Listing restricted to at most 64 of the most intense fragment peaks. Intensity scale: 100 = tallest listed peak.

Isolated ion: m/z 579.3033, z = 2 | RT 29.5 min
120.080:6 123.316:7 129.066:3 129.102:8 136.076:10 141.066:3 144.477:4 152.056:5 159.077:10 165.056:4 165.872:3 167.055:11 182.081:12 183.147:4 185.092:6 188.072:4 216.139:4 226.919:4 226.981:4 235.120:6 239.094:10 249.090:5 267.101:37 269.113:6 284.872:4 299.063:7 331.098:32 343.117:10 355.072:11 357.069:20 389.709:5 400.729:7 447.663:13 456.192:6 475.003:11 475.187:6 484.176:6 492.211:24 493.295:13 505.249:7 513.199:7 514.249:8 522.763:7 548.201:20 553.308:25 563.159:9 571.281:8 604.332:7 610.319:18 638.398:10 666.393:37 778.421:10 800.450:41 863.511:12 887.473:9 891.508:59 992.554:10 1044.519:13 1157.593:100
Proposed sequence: IPARDLPQTM(+15.99) 99%
PTMs: oxidation on M10; Formula: C49H84N14O16S; Precursor error: +0.9 ppm; Bond coverage: 5 of 9; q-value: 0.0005; Protein's organism: Homo sapiens; Measured neutral mass: 1156.592 Da; Order not fixed by the main ion series: P2-D5, P7-Q8
Explained peaks: 1157.593 (p) | 891.508 (b8) | 267.101 (y2) | 666.393 (b6) | 553.308 (b5) | 492.211 (y4) | 1044.519 (y9) | 863.511 (a8) | 992.554 (b9) | 638.398 (a6) | 514.249 (y9-NH3^2+) | 522.763 (y9^2+) | 475.187 (y4-NH3) | 249.090 (y2-H2O) | 183.147 (a2)

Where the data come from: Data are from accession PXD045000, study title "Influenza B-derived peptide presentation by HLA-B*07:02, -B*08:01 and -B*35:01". The sample material stems from Homo sapiens. The study identifies influenza B virus peptides presented by HLA-B*07:02, -B*08:01 and -B*35:01, using C1R B-lymphoblastoid cells transfected with each allele, infected with influenza B or left uninfected, and profiling HLA class I immunopeptidomes. This deposit holds the uninfected C1R.B*07:02 and C1R.B*35:01 samples, each split into 9 peptide fraction pools. Sample conditions: strain: C1R.B*35:01; material: B-lymphoblastoid cells; genotype: transfected with HLA-B*35:01; treatment: uninfected; extract: HLA class I peptides immunopurified with W6/32 antibody; fraction: pool 4. Data were acquired on peptides that had not been treated with a protease. For these measurements the instrument was Q Exactive.